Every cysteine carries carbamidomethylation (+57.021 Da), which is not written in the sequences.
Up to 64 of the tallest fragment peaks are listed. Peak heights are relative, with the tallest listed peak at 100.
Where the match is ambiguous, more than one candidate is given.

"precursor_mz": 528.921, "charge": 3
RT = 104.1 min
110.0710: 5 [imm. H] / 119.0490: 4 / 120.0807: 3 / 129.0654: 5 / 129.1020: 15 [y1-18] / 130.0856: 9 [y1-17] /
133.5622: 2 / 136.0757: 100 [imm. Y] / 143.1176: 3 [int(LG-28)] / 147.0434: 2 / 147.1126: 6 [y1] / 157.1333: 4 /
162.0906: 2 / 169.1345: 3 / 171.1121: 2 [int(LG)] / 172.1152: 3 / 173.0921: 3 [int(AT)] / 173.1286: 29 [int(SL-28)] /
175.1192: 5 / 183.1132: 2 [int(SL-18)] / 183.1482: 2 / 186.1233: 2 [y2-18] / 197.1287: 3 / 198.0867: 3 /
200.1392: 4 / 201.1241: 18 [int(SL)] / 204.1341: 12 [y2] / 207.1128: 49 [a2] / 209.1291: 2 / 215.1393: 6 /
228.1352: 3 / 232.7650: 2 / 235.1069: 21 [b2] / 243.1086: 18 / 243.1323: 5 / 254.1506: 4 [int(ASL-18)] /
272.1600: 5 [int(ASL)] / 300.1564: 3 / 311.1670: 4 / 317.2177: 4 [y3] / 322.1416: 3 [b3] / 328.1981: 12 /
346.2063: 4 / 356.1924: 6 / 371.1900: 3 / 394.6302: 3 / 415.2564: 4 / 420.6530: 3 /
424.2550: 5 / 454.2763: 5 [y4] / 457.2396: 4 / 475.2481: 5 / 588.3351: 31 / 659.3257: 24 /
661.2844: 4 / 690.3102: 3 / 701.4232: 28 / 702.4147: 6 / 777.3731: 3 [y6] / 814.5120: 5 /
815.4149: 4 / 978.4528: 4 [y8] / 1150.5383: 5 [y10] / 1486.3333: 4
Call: YASLATNSCYHLGK (confidence 99%)
Modified residues: only the fixed ones
Molecular formula: C69H105N19O22S
Theoretical neutral mass: 1583.7402 Da
Explained intensity: 56%
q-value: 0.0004
Observed mass: 1583.741 Da
Residues the ladder does not order: Y1-A2, A5-T6, N7-S8, C9-Y10
Apparently also in the isolation window: GANLILEQAK, charge 2, m/z 528.81; its peaks: b2 129.0654, b3 243.1086, y3 346.2063, b4 356.1924, y4 475.2481, y5 588.3351, y6 701.4232

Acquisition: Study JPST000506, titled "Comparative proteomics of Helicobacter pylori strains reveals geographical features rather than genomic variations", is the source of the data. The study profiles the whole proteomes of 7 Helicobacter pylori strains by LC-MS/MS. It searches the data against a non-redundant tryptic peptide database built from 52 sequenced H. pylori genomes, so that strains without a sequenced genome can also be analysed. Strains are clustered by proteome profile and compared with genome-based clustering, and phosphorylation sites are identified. Experimental condition: organism: Helicobacter pylori. Peptides were produced with trypsin as the protease.